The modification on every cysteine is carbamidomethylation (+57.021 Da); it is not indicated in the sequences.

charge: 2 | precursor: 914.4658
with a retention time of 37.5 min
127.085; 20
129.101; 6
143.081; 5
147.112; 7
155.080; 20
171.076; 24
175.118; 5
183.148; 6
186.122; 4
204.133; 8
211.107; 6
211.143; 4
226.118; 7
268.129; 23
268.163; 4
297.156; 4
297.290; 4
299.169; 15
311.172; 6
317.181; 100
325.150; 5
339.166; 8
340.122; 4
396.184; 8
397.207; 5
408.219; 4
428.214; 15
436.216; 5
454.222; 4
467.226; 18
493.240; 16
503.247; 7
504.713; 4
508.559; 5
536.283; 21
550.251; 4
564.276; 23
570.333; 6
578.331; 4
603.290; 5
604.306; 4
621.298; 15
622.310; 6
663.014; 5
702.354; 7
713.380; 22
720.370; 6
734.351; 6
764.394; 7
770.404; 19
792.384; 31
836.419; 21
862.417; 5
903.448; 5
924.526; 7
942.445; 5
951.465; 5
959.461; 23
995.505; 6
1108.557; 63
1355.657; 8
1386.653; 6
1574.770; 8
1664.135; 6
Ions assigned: 147.112 y1+; 204.133 y2+; 317.181 y3+; 503.247 y5+; 713.380 y7+; 770.404 y8+; 995.505 y11+; 1108.557 y12+; 1574.770 y18+; 836.419 y19++; 720.370 b9+; 186.122 y2-H2O+; 299.169 y3-H2O+; 428.214 y4-H2O+; 702.354 b9-H2O+; 129.101 a2+; 226.118 int(GPA); 268.129 int(GPP[Oxidation]); 268.163 int(GPL); 297.156 int(PAGA); 325.150 int(GPP[Oxidation]G); 339.166 int(P[Oxidation]GPA); 396.184 int(P[Oxidation]GPAG); 397.207 int(PLGE); 436.216 int(PP[Oxidation]GPA); 467.226 int(P[Oxidation]GPAGA); 493.240 int(PP[Oxidation]GPAG)
Putative peptide: VGPP[Oxidation]GPAGAP[Oxidation]GPAGPLGEP[Oxidation]GK (toss-up, 55%) or VGPPGP[Oxidation]AGAP[Oxidation]GPAGPLGEP[Oxidation]GK (long shot, 15%)

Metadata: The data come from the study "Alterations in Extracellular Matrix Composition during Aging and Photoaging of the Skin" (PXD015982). Sample: Homo sapiens. The sample: material: skin, inner arm (sun-protected); extract: insoluble ECM fraction (CNBr digest). Digested with trypsin. Instrument: LTQ Orbitrap Velos, HCD.